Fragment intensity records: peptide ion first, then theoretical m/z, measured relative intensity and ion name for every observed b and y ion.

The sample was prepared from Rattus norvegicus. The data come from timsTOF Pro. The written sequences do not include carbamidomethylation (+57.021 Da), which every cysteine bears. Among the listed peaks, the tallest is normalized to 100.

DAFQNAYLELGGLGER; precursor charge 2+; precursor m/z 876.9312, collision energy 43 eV
304.162  12 y2; 334.140  29 b3; 361.183  16 y3; 462.198  24 b4; 474.267  9 y4; 531.289  13 y5;
576.241  30 b5; 588.310  68 y6; 647.278  69 b6; 701.394  100 y7; 810.342  24 b7; 830.437  67 y8;
923.426  13 b8; 943.521  49 y9; 1052.468  17 b9; 1106.584  47 y10; 1165.552  8 b10; 1177.621  18 y11;
1222.574  6 b11; 1279.595  5 b12; 1291.664  23 y12; 1392.679  6 b13; 1419.723  7 y13; 1578.743  3 b15

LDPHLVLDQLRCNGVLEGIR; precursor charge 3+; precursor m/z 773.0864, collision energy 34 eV
576.314  54 b5; 587.351  60 y5; 643.854  48 y11^2; 788.466  49 b7; 821.938  58 y14^2; 871.473  92 y15^2;
928.015  100 y16^2; 987.017  70 b17^2; 996.544  66 y17^2; 1017.515  62 y9; 1031.552  47 b9; 1045.070  66 y18^2

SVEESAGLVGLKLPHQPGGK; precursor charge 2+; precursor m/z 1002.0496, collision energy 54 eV
358.208  90 y4; 445.193  100 b4; 486.267  65 y5; 532.225  64 b5; 603.262  46 b6; 623.326  47 y6;
660.284  58 b7; 720.379  49 y7; 773.368  64 b8; 872.436  43 b9; 961.558  29 y9; 1042.542  20 b11;
1074.642  74 y10; 1131.663  16 y11; 1170.636  18 b12; 1230.732  53 y12; 1343.816  58 y13; 1400.837  50 y14;
1471.874  8 y15; 1517.832  34 b15; 1558.906  42 y16

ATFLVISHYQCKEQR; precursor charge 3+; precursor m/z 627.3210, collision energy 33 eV
320.160  37 b3; 433.245  36 b4; 506.237  13 y7^2; 532.313  22 b5; 560.315  34 y4; 574.767  58 y8^2;
674.825  58 y10^2; 720.346  51 y5; 724.359  100 y11^2; 724.871  59 b12^2; 732.429  18 b7; 780.901  51 y12^2;
848.404  33 y6; 854.435  41 y13^2; 904.959  36 y14^2; 1011.468  14 y7; 1235.559  20 y9

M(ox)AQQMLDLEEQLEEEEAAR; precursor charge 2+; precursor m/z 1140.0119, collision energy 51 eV
246.156  61 y2; 347.138  32 b3; 446.236  46 y4; 475.197  38 b4; 575.278  39 y5; 606.237  100 b5;
704.321  74 y6; 719.321  50 b6; 833.364  52 y7; 834.348  30 b7; 946.448  25 y8; 947.432  28 b8;
1074.506  15 y9; 1076.475  28 b9; 1203.549  40 y10; 1332.591  16 y11; 1333.576  34 b11; 1446.660  15 b12;
1560.702  27 y13; 1575.703  15 b13

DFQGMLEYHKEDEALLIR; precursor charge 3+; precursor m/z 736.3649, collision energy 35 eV
263.103  75 b2; 391.161  37 b3; 401.287  84 y3; 585.408  64 y5; 612.341  100 y10^2; 693.872  20 y11^2;
758.394  86 y12^2; 829.478  46 y7; 903.904  48 b15^2; 908.967  71 y15^2; 958.520  34 y8; 972.996  52 y16^2

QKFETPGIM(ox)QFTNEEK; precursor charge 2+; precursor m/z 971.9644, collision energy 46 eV
257.161  86 b2; 276.155  100 y2; 404.229  64 b3; 405.198  40 y3; 533.272  61 b4; 620.289  26 y5;
634.320  54 b5; 901.478  12 b8; 1042.451  58 y8; 1309.609  51 y11; 1410.657  37 y12

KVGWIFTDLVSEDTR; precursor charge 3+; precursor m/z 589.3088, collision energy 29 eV
276.167  53 y2; 366.216  56 b6^2; 471.271  50 b4; 520.236  47 y4; 584.355  25 b5; 607.268  80 y5;
706.337  36 y6; 731.424  48 b6; 947.499  100 b8; 1035.495  28 y9; 1060.583  56 b9

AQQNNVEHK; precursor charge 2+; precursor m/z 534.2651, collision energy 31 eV
284.172  69 y2; 413.214  67 y3; 442.204  62 b4; 512.283  71 y4; 556.247  77 b5; 626.326  67 y5;
655.316  94 b6; 740.369  94 y6; 784.358  47 b7; 868.427  100 y7; 921.417  11 b8